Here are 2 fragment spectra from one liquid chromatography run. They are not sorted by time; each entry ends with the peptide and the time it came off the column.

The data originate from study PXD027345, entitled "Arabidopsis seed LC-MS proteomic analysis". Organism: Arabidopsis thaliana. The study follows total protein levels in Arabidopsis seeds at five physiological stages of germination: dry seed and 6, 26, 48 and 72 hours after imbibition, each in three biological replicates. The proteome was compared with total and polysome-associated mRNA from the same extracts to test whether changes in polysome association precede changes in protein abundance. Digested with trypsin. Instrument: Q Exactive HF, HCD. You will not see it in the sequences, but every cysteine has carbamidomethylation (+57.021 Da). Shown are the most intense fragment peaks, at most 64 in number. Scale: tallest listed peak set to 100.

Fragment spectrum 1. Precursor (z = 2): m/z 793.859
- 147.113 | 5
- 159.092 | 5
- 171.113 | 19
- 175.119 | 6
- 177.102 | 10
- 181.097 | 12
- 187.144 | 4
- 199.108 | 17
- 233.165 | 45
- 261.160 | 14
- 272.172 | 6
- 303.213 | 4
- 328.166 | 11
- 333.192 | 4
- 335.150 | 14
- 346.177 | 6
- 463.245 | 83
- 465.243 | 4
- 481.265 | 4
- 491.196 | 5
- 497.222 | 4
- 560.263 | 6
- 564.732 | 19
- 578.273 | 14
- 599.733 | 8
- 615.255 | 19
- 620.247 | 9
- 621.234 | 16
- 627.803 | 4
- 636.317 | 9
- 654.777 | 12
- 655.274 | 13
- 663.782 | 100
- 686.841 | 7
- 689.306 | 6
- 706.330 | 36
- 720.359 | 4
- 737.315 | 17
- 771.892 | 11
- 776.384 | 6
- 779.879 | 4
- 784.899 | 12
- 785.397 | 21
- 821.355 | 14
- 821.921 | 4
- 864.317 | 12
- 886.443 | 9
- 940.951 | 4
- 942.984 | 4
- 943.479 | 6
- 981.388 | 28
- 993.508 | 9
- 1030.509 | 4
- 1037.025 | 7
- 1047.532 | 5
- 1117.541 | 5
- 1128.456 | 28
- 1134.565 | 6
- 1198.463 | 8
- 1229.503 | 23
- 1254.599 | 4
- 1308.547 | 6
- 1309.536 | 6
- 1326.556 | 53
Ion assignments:
663.782: y10 2+
463.245: y3
1326.556: y10
233.165: a2
706.330: y5
981.388: y7
1128.456: y8
1229.503: y9
615.255: y9 2+
564.732: y8 2+
171.113: internal PT-CO
737.315: y11 2+
199.108: internal PT
621.234: internal PTFCD
821.355: y6
578.273: y4
261.160: b2
655.274: y10-NH3 2+
181.097: internal PT-H2O
654.777: y10-H2O 2+
328.166: internal FPT-H2O
346.177: internal FPT
1309.536: y10-NH3
560.263: y4-H2O
689.306: y5-NH3
1308.547: y10-H2O
491.196: y7 2+
147.113: y1
303.213: y2
Rank 1: IFPTFCDQN(deam)CRK
Conf.: very high
Runners-up: none
Recorded at 23.8 min

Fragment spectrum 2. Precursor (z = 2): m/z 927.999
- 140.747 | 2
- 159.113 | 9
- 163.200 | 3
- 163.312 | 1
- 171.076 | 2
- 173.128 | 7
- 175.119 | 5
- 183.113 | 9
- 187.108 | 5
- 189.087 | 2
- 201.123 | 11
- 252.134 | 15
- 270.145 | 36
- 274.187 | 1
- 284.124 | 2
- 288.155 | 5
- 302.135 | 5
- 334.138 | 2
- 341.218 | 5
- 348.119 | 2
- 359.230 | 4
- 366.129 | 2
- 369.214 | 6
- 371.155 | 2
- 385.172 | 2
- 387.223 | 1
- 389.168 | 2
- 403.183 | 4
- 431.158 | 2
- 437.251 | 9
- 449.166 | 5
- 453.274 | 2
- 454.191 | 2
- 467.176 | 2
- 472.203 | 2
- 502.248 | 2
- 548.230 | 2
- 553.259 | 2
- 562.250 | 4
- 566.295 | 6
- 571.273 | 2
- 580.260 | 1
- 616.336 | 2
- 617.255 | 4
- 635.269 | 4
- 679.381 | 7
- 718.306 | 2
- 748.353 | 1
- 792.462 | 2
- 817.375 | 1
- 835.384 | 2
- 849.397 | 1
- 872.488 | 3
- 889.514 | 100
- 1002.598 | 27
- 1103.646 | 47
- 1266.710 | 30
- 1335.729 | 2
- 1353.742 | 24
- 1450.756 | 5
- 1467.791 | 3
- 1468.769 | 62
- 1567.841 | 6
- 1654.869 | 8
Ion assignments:
889.514: y7
1468.769: y12
1103.646: y9
270.145: b3-H2O
1266.710: y10
1002.598: y8
1353.742: y11
201.123: b2
159.113: internal SV-CO
183.113: b2-H2O
437.251: y3
1654.869: y14
173.128: a2
679.381: y5
369.214: b4-H2O
1567.841: y13
566.295: y4
175.119: y1
1450.756: y12-H2O
187.108: internal SV
302.135: internal SVN(deam)
288.155: b3
403.183: internal TSVN(deam)
359.230: a4
872.488: y7-NH3
189.087: internal TS
792.462: y6
171.076: internal TS-H2O
502.248: b5
348.119: internal N(deam)SY-H2O
453.274: internal PILE
389.168: internal SVN(deam)S
366.129: internal N(deam)SY
284.124: internal SVN(deam)-H2O
835.384: b8-H2O
467.176: internal N(deam)SYT
616.336: internal PILEY
1335.729: y11-H2O
571.273: b6-H2O
274.187: y2
387.223: b4
Rank 1: VTSVN(deam)SYTLPILEYVR
Conf.: very high
Runners-up: none
Recorded at 55.1 min